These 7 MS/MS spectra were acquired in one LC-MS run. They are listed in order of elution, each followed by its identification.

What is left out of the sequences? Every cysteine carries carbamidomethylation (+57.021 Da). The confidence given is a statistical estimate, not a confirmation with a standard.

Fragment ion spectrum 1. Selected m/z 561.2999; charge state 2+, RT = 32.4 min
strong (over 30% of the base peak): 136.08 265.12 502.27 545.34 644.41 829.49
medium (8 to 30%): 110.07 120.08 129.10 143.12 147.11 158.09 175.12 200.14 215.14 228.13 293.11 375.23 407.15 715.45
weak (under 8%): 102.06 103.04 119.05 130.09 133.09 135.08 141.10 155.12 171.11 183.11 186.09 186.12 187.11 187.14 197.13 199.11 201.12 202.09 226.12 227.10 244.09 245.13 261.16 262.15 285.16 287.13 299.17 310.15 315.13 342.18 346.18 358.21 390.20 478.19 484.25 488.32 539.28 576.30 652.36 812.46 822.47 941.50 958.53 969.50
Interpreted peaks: imm(E) = 102.06 | imm(Y) = 136.08 | internal-AV-CO = 143.12 | y1-NH3 = 158.09 | internal-AV = 171.11 | y1 = 175.12 | internal-LS-H2O = 183.11 | internal-NA = 186.09 | internal-LS = 201.12 | internal-AVG = 228.13 | internal-EN = 244.09 | y2-NH3 = 245.13 | y2 = 262.15 | a2 = 265.12 | internal-NAV = 285.16 | b2 = 293.11 | internal-ENA = 315.13 | internal-NAVG = 342.18 | y3-NH3 = 358.21 | y3 = 375.23 | b3 = 407.15 | b4 = 478.19 | y4 = 488.32 | y5 = 545.34 | y6 = 644.41 | y7 = 715.45 | y8-NH3 = 812.46 | y8 = 829.49 | y9-NH3 = 941.50 | y9 = 958.53
Plausible peptides:
1. YENAVGILSR 0.99
Monoisotopic mass: 1120.5877 Da | Bonds covered: 9 of 9 | Precursor neutral mass: 1120.585 Da

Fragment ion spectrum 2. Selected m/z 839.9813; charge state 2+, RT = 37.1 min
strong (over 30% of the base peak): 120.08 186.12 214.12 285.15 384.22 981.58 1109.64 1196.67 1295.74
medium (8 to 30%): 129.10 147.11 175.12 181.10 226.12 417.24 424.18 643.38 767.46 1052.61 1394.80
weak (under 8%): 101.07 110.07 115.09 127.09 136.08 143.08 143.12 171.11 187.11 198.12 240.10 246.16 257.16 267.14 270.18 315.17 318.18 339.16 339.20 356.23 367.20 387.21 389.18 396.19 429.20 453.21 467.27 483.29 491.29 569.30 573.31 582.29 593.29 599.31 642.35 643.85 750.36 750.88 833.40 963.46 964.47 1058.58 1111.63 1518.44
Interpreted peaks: imm(Q) = 101.07 | internal-VA-CO = 143.12 | internal-VA = 171.11 | y1 = 175.12 | a2 = 186.12 | internal-VS = 187.11 | b2 = 214.12 | internal-GAP = 226.12 | y2 = 246.16 | a3 = 257.16 | b3-H2O = 267.14 | internal-VAV = 270.18 | b3 = 285.15 | internal-VSGA = 315.17 | internal-PLQ = 339.20 | a4 = 356.23 | b4-NH3 = 367.20 | b4 = 384.22 | b5 = 483.29 | y9++ = 491.29 | y9 = 981.58 | y10 = 1052.61 | y11 = 1109.64 | y12 = 1196.67 | y13 = 1295.74 | y14 = 1394.80
Plausible peptides:
1. NVAVVSGAPLQGQLVAR 0.99
Monoisotopic mass: 1677.9526 Da | Bonds covered: 9 of 16 | Precursor neutral mass: 1677.948 Da

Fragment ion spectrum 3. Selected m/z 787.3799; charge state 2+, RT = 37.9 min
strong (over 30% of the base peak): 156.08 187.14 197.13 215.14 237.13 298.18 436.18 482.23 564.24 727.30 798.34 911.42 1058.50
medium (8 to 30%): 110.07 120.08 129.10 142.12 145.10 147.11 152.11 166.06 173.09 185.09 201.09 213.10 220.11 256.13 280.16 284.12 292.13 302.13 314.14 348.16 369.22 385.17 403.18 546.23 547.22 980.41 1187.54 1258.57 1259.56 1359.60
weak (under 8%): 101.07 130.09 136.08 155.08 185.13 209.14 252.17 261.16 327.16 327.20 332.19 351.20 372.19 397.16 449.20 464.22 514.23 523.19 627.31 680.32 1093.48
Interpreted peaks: imm(Q) = 101.07 | imm(F) = 120.08 | y1-H2O = 129.10 | y1-NH3 = 130.09 | imm(Y) = 136.08 | internal-TA-CO = 145.10 | y1 = 147.11 | internal-TA-H2O = 155.08 | internal-TA = 173.09 | internal-LA = 185.13 | a2 = 187.14 | b2-H2O = 197.13 | internal-AE = 201.09 | b2 = 215.14 | internal-FL = 261.16 | internal-TAE-H2O = 284.12 | internal-YQ = 292.13 | b3-H2O = 298.18 | internal-TAE = 302.13 | internal-FLA = 332.19 | internal-AEF = 348.16 | internal-TTAE = 403.18 | y3 = 436.18 | internal-TAEF = 449.20 | internal-AYQC = 523.19 | y4-H2O = 546.23 | y4-NH3 = 547.22 | y4 = 564.24 | y5 = 727.30 | y6 = 798.34 | y7 = 911.42 | y8 = 1058.50 | y9 = 1187.54 | y10 = 1258.57
Plausible peptides:
1. LTTAEFLAYQCEK 0.99
Monoisotopic mass: 1572.7494 Da | Bonds covered: 10 of 12 | Precursor neutral mass: 1572.745 Da

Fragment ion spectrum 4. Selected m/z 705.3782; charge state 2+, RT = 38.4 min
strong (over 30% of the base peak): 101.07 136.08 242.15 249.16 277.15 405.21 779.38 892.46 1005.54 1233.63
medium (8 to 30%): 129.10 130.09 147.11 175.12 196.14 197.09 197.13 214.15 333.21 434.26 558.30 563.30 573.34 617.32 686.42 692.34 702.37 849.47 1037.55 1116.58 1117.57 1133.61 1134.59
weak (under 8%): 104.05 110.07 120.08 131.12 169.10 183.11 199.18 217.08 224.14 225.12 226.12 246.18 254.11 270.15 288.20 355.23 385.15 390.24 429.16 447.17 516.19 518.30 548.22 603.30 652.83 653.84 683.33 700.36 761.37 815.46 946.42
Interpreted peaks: imm(Q) = 101.07 | y1-H2O = 129.10 | y1-NH3 = 130.09 | imm(Y) = 136.08 | y1 = 147.11 | internal-LQ-CO = 214.15 | internal-SE = 217.08 | internal-LQ = 242.15 | y2 = 246.18 | a2 = 249.16 | b2 = 277.15 | y3 = 333.21 | internal-LQI = 355.23 | b3 = 405.21 | y4 = 434.26 | internal-SEET = 447.17 | b4 = 518.30 | y10-H2O++ = 558.30 | y5 = 563.30 | y6 = 692.34 | y7-H2O = 761.37 | y7 = 779.38 | y8 = 892.46 | y9 = 1005.54 | y10-NH3 = 1116.58
Plausible peptides:
1. YLQILSEETSVK 0.99
Monoisotopic mass: 1408.7450 Da | Bonds covered: 10 of 11 | Precursor neutral mass: 1408.742 Da

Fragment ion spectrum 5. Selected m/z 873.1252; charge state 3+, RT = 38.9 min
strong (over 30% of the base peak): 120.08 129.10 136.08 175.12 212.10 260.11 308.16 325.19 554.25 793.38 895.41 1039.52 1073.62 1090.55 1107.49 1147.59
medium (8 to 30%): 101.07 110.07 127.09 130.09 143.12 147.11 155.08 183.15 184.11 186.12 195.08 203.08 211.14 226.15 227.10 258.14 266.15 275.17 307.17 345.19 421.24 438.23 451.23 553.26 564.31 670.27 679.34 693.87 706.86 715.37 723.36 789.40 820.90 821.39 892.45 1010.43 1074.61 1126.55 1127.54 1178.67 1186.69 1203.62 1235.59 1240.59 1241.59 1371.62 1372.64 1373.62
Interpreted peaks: imm(Q) = 101.07 | imm(F) = 120.08 | y1-H2O = 129.10 | y1-NH3 = 130.09 | imm(Y) = 136.08 | y1 = 147.11 | internal-PL-CO = 183.15 | a2 = 184.11 | internal-GK = 186.12 | b2-NH3 = 195.08 | internal-PL = 211.14 | b2 = 212.10 | internal-KP = 226.15 | y2-NH3 = 258.14 | y2 = 275.17 | b3-H2O = 307.17 | b3-NH3 = 308.16 | b3 = 325.19 | b4-NH3 = 421.24 | y3 = 438.23 | y4 = 553.26 | y10++ = 554.25 | y6 = 723.36 | y8 = 895.41 | y9 = 1010.43 | y10 = 1107.49 | b11 = 1178.67 | y11 = 1235.59
Plausible peptides:
1. NPLLSTSRPLVFGKPN[Deamidated]GDAVDYQK 0.99
Monoisotopic mass: 2616.3548 Da | Bonds covered: 12 of 23 | Precursor neutral mass: 2616.354 Da

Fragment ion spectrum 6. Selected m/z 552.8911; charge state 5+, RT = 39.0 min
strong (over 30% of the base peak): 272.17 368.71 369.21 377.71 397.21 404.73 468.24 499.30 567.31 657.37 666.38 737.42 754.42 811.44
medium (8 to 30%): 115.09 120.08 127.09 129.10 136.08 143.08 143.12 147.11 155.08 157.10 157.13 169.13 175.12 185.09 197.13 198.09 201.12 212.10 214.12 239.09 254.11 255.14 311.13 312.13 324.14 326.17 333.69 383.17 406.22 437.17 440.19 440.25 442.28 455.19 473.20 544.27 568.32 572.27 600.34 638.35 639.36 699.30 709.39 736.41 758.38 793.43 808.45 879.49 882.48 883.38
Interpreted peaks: internal-AA-CO = 115.09 | internal-GP-CO = 127.09 | internal-GV-CO = 129.10 | internal-AA = 143.08 | internal-GP = 155.08 | internal-GV = 157.10 | a2 = 169.13 | y1 = 175.12 | internal-PS = 185.09 | b2 = 197.13 | internal-GPG = 212.10 | internal-AAA = 214.12 | y2-NH3 = 255.14 | y2 = 272.17 | y8-H2O++ = 368.71 | y8++ = 377.71 | y9++ = 406.22 | a5 = 440.25 | y4 = 442.28 | b5 = 468.24 | internal-PSSGSG = 473.20 | y5 = 499.30 | b6 = 567.31 | y6 = 600.34 | y7-H2O = 639.36 | y7 = 657.37 | b7 = 666.38 | y8-H2O = 736.41 | b8 = 737.42 | y8 = 754.42 | y9-H2O = 793.43 | b9 = 808.45 | y9 = 811.44 | b10 = 879.49 | y10 = 882.48
Plausible peptides:
1. PVEAAVVAAAVPSSGSGVGGGGTAGPGTGGLPR 0.99
Monoisotopic mass: 2759.4202 Da | Bonds covered: 16 of 32 | Precursor neutral mass: 2759.419 Da

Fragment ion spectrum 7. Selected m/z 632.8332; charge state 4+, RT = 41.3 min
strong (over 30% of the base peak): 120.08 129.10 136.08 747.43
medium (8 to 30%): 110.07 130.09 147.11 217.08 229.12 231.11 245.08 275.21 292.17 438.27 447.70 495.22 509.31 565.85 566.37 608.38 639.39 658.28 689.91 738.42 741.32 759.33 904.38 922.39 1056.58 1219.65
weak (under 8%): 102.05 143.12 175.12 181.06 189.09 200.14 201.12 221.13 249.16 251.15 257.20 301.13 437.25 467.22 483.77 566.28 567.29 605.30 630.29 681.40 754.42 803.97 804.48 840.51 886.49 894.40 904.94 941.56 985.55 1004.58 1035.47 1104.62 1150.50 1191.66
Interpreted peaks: imm(E) = 102.05 | imm(H) = 110.07 | imm(F) = 120.08 | y1-H2O = 129.10 | y1-NH3 = 130.09 | imm(Y) = 136.08 | y1 = 147.11 | internal-LD-CO = 201.12 | a2 = 217.08 | internal-LD = 229.12 | b2 = 245.08 | internal-LH = 251.15 | y2-H2O = 257.20 | y2 = 275.21 | internal-YK = 292.17 | internal-HY = 301.13 | y3 = 438.27 | a4 = 467.22 | b4 = 495.22 | y4 = 509.31 | y10++ = 565.85 | y5 = 608.38 | a5 = 630.29 | y11++ = 639.39 | b5 = 658.28 | y12-NH3++ = 681.40 | y12++ = 689.91 | y13-H2O++ = 738.42 | b6-H2O = 741.32 | y13++ = 747.43 | b6 = 759.33 | y14++ = 803.97 | y14++ 13C = 804.48 | a7 = 894.40 | b7-H2O = 904.38 | b7 = 922.39 | b8 = 1035.47 | b9 = 1150.50
Plausible peptides:
1. DELHYTYLDTFGRPVIVAYKK 0.99
Monoisotopic mass: 2527.3111 Da | Bonds covered: 14 of 20 | Precursor neutral mass: 2527.304 Da

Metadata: The sample was taken from Homo sapiens. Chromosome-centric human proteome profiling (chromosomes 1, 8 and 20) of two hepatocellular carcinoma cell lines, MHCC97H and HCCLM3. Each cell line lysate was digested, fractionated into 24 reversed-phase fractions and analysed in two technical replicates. Conditions of this sample: run type: fraction series; strain: HCCLM3; material: cells; health: hepatocellular carcinoma; method: Q Exactive, data-dependent LC-MS/MS. Peptide fragmentation: HCD.